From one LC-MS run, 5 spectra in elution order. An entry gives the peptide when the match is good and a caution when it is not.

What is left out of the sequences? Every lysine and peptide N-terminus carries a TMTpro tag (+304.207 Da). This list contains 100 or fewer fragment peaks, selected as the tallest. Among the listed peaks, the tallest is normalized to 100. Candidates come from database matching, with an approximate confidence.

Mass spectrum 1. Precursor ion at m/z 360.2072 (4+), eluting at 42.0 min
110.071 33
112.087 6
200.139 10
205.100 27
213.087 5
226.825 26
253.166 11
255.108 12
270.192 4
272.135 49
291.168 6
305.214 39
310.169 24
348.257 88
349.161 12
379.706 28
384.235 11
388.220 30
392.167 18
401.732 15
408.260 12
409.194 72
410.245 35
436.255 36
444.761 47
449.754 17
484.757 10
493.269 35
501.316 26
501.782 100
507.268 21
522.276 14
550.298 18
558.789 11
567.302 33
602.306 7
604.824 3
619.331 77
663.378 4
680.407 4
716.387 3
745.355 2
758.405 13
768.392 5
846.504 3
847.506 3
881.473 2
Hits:
- MNIRPLHD(-h2o)R | 85%
PTMs: dehydration on D8
Precursor neutral mass: 1436.800 Da
Labelled peaks:
H immonium 110.07
R-NH3 immonium 112.09
y(3)++ 205.10
y(2)-NH3+ 255.11
int IR 270.19
y(2)+ 272.14
intact tag 305.21
y(5)++ 310.17
y(6)-NH3++ 379.71
int NIR 384.24
y(6)++ 388.22
y(3)-NH3+ 392.17
b(4)-NH3++ 401.73
a(1)+ 408.26
y(3)+ 409.19
b(4)++ 410.25
b(1)+ 436.26
y(7)++ 444.76
y(8)-NH3++ 493.27
y(8)++ 501.78
y(4)+ 522.28
b(2)+ 550.30
y(5)-NH3+ 602.31
y(5)+ 619.33
b(3)+ 663.38
y(6)-NH3+ 758.41

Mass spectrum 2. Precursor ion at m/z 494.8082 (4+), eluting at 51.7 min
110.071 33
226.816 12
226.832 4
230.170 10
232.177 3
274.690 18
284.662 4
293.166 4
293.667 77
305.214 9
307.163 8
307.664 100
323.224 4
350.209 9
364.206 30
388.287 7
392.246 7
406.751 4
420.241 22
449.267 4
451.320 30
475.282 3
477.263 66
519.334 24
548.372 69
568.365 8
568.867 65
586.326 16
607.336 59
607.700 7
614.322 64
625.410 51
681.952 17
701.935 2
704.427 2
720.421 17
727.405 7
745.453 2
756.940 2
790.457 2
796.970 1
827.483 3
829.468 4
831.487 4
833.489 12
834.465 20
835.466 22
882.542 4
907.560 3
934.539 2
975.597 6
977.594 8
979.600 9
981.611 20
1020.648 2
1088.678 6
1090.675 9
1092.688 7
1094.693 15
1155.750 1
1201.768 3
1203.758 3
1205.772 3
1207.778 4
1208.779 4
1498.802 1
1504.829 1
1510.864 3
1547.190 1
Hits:
- DGHLIVN(-nh3)GKK | 75%
Precursor neutral mass: 1975.204 Da
Labelled peaks:
H immonium 110.07
intact tag 305.21
b(3)++ 307.66
b(4)++ 364.21
a(1)+ 392.25
b(1)+ 420.24
a(2)+ 449.27
y(1)+ 451.32
b(2)+ 477.26
y(4)++ 519.33
y(5)++ 568.87
a(3)+ 586.33
b(3)+ 614.32
y(6)++ 625.41
y(7)++ 681.95
b(4)+ 727.41

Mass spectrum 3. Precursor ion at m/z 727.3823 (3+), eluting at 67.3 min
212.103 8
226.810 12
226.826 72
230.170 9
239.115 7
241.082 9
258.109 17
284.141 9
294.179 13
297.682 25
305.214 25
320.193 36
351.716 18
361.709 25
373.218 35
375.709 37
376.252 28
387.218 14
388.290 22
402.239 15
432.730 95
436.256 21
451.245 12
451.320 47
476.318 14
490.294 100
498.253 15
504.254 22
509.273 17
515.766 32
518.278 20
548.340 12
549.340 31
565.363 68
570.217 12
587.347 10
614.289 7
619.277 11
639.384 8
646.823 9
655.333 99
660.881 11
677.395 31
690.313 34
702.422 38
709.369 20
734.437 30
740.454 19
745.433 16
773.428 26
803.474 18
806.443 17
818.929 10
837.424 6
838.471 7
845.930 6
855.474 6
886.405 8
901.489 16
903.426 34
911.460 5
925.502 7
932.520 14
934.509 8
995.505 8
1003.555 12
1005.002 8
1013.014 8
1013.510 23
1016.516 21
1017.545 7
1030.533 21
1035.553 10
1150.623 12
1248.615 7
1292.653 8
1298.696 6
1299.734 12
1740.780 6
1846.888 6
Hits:
- ANPWQQ(deam)FAETHNK | 99%
PTMs: deamidation on Q6
Precursor neutral mass: 2179.125 Da
Labelled peaks:
intact tag 305.21
y(3)++ 351.72
b(1)+ 376.25
y(4)++ 402.24
y(1)+ 451.32
b(2)+ 490.29
y(2)-NH3+ 548.34
y(2)+ 565.36
b(3)+ 587.35
y(3)+ 702.42
a(4)+ 745.43
b(4)+ 773.43
y(4)+ 803.47
y(11)-NH3++ 837.42
y(11)++ 845.93
b(5)+ 901.49
y(5)+ 932.52
y(6)+ 1003.56
b(6)-NH3+ 1013.51
b(6)+ 1030.53
y(7)+ 1150.62

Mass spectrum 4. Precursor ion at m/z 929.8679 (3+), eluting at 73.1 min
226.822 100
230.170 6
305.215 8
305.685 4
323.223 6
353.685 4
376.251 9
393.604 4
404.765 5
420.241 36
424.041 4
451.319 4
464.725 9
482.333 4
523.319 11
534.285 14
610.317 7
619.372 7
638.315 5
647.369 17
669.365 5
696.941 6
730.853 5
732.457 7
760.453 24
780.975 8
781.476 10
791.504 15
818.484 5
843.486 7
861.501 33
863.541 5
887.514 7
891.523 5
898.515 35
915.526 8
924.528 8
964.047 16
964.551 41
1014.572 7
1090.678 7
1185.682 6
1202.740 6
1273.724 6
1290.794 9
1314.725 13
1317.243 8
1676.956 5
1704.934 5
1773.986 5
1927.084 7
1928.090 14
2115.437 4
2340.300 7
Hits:
- N(deam)NLLTPGPDTGISLQVAPSKR | 90%
PTMs: deamidation on N1
Organism: Bdellovibrio bacteriovorus
Precursor neutral mass: 2786.582 Da
Labelled peaks:
intact tag 305.22
b(1)+ 420.24
b(2)+ 534.29
a(3)+ 619.37
b(3)+ 647.37
a(4)+ 732.46
b(4)+ 760.45
y(12)++ 780.98
y(12)++ 13C 781.48
y(4)+ 791.50
b(5)-H2O+ 843.49
b(5)+ 861.50
y(15)++ 915.53
y(16)++ 964.05
y(17)++ 1014.57
y(8)+ 1202.74
y(16)+ 1927.08
y(16)+ 13C 1928.09

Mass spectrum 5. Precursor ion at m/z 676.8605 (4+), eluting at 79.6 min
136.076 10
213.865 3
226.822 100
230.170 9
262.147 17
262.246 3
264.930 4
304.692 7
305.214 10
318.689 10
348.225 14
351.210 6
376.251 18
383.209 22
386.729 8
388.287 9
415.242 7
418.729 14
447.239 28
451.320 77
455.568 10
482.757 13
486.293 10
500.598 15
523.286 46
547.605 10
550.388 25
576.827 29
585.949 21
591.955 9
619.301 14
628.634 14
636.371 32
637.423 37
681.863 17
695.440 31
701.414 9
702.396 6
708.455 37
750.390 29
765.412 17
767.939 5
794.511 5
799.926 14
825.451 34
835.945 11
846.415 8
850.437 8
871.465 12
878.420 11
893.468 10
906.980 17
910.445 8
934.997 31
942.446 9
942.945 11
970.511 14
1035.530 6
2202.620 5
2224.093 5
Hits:
- AM(ox)IEAGAAAVHFEDQLASVK + a sodium ion in place of a proton (+21.982 Da) (site open) | 90%
Precursor neutral mass: 2703.413 Da
Labelled peaks:
intact tag 305.21
b(1)+ 376.25
y(1)+ 451.32
y(10)+++ 500.60
b(2)+ 523.29
y(2)+ 550.39
b(3)+ 636.37
y(3)+ 637.42
y(9)++ 681.86
b(4)-CH4SO+ 701.41
y(4)+ 708.46
y(10)++ 750.39
b(4)+ 765.41
y(11)++ 799.93
b(14)++ 878.42
b(6)+ 893.47
y(15)++ 935.00
b(15)++ 942.45
b(15)++ 13C 942.95
y(16)++ 970.51

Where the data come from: The protease used was trypsin. Analysis was carried out on Orbitrap Fusion Lumos.